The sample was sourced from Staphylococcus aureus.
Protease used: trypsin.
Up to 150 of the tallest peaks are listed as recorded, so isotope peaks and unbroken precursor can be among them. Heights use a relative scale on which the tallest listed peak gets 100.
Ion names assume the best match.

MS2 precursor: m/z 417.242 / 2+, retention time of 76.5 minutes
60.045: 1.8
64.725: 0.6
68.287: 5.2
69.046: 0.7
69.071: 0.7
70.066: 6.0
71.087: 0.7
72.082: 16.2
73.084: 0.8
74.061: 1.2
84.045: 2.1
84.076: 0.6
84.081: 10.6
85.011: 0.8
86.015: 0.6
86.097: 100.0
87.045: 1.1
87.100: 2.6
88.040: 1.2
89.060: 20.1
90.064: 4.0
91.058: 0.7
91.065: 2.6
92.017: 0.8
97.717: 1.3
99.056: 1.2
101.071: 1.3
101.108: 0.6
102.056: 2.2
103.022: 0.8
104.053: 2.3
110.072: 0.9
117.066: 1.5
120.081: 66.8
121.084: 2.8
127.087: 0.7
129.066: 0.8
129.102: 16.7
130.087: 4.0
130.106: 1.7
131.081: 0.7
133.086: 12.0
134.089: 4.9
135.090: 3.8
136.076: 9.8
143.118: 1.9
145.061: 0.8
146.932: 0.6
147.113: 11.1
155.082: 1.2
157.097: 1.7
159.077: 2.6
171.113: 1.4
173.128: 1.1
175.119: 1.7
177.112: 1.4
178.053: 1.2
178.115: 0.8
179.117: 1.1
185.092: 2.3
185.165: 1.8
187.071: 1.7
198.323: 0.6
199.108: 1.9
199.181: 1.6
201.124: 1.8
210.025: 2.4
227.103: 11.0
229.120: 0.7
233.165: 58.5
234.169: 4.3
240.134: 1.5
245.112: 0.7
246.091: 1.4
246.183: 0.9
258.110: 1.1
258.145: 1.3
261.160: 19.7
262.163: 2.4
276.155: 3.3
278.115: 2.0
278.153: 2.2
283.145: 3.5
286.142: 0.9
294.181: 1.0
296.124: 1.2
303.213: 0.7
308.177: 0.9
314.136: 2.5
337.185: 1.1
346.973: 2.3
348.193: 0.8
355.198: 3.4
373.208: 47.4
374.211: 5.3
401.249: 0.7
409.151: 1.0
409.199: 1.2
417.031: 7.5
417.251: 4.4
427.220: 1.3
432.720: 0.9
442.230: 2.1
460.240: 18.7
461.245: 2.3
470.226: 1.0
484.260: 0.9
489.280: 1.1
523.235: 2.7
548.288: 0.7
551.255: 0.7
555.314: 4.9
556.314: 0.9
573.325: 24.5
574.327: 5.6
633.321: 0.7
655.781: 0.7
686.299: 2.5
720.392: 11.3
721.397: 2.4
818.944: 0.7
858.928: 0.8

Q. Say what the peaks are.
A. 147.113 (y1+ +K); 276.155 (y2+ +E); 373.208 (y3+ +P); 460.240 (y4+ +S); 573.325 (y5+ +L); 720.392 (y6+ +F); 261.160 (b2+ +LF); 129.102 (y1-H2O+); 130.087 (y1-NH3+); 258.145 (y2-H2O+); 355.198 (y3-H2O+); 442.230 (y4-H2O+); 555.314 (y5-H2O+); 233.165 (a2+); 157.097 (int. SP-CO); 173.128 (int. LS-CO); 185.092 (int. SP); 199.108 (int. PE-CO); 201.124 (int. LS); 227.103 (int. PE); 296.124 (int. SPE-H2O); 314.136 (int. SPE); 348.193 (int. FLS); 427.220 (int. LSPE); 60.045 (imm(S)); 70.066 (imm(P)); 84.045 (imm(E-H2O)); 84.081 (imm(K-NH3)); 86.097 (imm(L/I)); 101.108 (imm(K)); 102.056 (imm(E)); 120.081 (imm(F)); 87.100 (imm(L/I) isotope); 121.084 (imm(F) isotope); 130.106 (y1-H2O+ isotope); 234.169 (a2+ isotope); 262.163 (b2+ isotope); 374.211 (y3+ isotope); 461.245 (y4+ isotope); 556.314 (y5-H2O+ isotope); 574.327 (y5+ isotope); 721.397 (y6+ isotope)

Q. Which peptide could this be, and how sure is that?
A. LFLSPEK
Confidence: 0.99

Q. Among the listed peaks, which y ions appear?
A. y1, y2, y3, y4, y5 and y6.

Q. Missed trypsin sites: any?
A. Count: 0.